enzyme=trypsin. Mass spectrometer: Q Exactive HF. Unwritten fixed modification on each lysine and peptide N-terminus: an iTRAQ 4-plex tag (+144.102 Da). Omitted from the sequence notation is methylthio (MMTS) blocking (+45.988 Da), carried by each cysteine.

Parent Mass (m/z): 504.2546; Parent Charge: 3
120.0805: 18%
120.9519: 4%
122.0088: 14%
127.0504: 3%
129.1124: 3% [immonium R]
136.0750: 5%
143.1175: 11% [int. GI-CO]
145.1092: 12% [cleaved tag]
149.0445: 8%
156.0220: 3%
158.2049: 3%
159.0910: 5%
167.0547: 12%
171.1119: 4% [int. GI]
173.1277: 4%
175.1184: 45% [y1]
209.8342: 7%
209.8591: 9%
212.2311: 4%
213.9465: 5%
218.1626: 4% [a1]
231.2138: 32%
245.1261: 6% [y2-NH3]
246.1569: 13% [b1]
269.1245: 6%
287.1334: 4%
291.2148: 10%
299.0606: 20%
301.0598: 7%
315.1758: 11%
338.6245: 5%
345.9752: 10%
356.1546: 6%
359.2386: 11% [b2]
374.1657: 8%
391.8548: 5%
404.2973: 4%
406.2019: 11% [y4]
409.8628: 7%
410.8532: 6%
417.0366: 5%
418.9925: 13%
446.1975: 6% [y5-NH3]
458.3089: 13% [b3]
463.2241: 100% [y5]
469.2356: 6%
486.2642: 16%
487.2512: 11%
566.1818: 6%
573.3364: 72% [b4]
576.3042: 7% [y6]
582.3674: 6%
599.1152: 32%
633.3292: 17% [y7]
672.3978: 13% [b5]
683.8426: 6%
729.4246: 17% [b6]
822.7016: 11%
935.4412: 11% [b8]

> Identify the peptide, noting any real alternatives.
{"TIVDVGCGIGGSSR": 0.99}

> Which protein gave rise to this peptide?
Methyltransferase type 11 domain-containing protein (TRITD_6Av1G170960, A0A9R0Y427, Triticum turgidum), residues 132 to 145 (other genes whose proteins hold it: 3).